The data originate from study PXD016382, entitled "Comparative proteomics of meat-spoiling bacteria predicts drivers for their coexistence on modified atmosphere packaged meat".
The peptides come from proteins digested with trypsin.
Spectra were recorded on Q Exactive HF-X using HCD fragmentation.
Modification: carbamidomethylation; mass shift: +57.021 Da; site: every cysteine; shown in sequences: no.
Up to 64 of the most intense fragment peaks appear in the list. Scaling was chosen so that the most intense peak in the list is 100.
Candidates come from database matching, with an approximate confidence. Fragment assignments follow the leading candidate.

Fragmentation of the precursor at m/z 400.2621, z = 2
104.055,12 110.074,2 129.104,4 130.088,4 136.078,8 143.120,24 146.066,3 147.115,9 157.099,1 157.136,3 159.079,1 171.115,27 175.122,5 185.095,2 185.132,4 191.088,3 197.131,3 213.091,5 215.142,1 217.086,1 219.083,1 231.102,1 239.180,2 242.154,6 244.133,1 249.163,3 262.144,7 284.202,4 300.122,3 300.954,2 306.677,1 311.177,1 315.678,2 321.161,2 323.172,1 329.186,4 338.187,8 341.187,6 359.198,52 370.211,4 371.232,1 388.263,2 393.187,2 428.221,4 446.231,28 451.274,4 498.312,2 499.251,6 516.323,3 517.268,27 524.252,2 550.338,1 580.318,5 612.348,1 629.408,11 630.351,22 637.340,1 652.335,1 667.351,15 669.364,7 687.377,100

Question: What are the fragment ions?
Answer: y1-H2O+ at 129.104 | y1-NH3+ at 130.088 | a2+ at 143.120 | y1+ at 147.115 | b2+ at 171.115 | b3+ at 284.202 | y3-NH3+ at 371.232 | y3+ at 388.263 | y4-H2O+ at 498.312 | y4+ at 516.323 | y5+ at 629.408

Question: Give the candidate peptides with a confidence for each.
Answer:
1) AVIQQIK (90%)

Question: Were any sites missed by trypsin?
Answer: No.

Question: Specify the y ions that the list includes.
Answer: y1, y3, y4 and y5.

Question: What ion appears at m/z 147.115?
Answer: You are looking at y1+ at m/z 147.115, which corresponds to the last residue (K), charge 1+.

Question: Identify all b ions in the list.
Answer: b2 and b3.